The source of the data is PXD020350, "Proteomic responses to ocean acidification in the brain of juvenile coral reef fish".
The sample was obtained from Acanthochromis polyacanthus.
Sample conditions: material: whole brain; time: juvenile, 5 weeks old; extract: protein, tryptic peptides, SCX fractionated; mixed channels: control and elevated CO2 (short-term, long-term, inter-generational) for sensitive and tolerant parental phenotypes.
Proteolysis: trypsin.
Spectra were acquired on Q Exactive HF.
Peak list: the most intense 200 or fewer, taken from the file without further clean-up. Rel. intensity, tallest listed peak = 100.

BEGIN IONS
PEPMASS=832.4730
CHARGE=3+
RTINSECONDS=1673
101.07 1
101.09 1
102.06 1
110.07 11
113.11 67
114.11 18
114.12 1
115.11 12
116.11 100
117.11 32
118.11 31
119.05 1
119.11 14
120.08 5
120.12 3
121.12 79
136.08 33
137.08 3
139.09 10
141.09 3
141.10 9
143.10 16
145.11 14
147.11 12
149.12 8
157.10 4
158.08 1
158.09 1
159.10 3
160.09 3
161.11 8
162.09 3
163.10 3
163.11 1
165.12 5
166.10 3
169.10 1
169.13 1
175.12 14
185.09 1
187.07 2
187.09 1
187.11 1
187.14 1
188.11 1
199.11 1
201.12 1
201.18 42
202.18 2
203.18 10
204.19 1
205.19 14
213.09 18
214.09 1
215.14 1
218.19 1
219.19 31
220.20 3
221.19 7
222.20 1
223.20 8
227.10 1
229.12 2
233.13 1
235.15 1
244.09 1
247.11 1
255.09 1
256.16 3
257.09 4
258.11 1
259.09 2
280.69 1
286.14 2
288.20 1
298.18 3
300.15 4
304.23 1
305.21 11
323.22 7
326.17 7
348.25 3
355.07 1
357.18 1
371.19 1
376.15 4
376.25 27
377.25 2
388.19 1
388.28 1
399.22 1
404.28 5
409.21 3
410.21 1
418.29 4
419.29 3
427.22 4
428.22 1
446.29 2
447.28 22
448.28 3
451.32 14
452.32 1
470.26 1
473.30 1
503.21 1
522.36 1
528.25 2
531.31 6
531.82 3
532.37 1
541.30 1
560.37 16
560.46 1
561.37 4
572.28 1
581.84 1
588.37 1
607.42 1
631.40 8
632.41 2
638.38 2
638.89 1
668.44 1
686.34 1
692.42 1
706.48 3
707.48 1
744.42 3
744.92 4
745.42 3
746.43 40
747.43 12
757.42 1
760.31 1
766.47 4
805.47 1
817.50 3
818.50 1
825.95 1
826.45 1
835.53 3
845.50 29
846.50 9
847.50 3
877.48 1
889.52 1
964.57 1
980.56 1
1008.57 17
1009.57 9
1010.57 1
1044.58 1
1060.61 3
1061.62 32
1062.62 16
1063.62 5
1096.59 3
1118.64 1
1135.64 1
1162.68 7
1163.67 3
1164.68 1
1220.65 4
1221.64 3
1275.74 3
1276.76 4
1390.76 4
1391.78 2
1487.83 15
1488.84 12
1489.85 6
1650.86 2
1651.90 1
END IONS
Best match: [+304.2054]-AALADVYPDLTPEEVK[+304.2054]R, 0.99
Mods: an iTRAQ 8-plex tag on the N-terminus and an iTRAQ 8-plex tag on K16
Molecular formula: C98[13C]14H183N27[15N]2O34
Monoisotopic mass: 2494.3893 Da
Error: +3.2 ppm
Cleavages seen: 16 of 16
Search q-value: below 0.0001
Precursor neutral mass: 2494.397 Da
Stretches of unproven order: none
Peak assignments: 102.06 -> imm E, 113.11 -> reporter, 114.11 -> reporter, 114.12 -> reporter, 115.11 -> reporter, 116.11 -> reporter, 117.11 -> reporter, 118.11 -> reporter, 119.11 -> reporter, 120.12 -> reporter, 121.12 -> reporter, 136.08 -> imm Y, 137.08 -> imm Y isotope, 158.09 -> y1-NH3, 175.12 -> y1, 185.09 -> PD-CO internal, 187.07 -> AD internal, 187.14 -> LT-CO internal, 199.11 -> TP internal, 213.09 -> PD internal, 214.09 -> PD internal isotope, 215.14 -> LT internal, 227.10 -> PE internal, 256.16 -> ALA internal, 259.09 -> EE internal, 286.14 -> ADV internal, 300.15 -> LAD internal, 305.21 -> tag ion, 326.17 -> PDL internal, 348.25 -> a1, 371.19 -> ALAD internal, 376.15 -> YPD internal, 376.25 -> b1, 377.25 -> b1 isotope, 399.22 -> LADV internal, 419.29 -> a2, 427.22 -> PDLT internal, 447.28 -> b2, 448.28 -> b2 isotope, 531.31 -> y6++, 531.82 -> y6++ isotope, 532.37 -> a3, 560.37 -> b3, 561.37 -> b3 isotope, 581.84 -> y7++, 607.42 -> y2, 631.40 -> b4, 632.41 -> b4 isotope, 638.38 -> y8++, 706.48 -> y3, 744.42 -> y10++, 744.92 -> y10++ isotope, 745.42 -> y10++ 2nd isotope, 746.43 -> b5, 747.43 -> b5 isotope, 817.50 -> a6, 818.50 -> a6 isotope, 825.95 -> y11++, 826.45 -> y11++ isotope, 835.53 -> y4, 845.50 -> b6, 846.50 -> b6 isotope, 847.50 -> b6 2nd isotope, 964.57 -> y5, 1008.57 -> b7, 1009.57 -> b7 isotope, 1010.57 -> b7 2nd isotope, 1044.58 -> y6-NH3, 1061.62 -> y6, 1062.62 -> y6 isotope, 1063.62 -> y6 2nd isotope, 1162.68 -> y7, 1163.67 -> y7 isotope, 1164.68 -> y7 2nd isotope, 1220.65 -> b9, 1275.74 -> y8, 1276.76 -> y8 isotope, 1390.76 -> y9, 1487.83 -> y10, 1488.84 -> y10 isotope, 1489.85 -> y10 2nd isotope, 1650.86 -> y11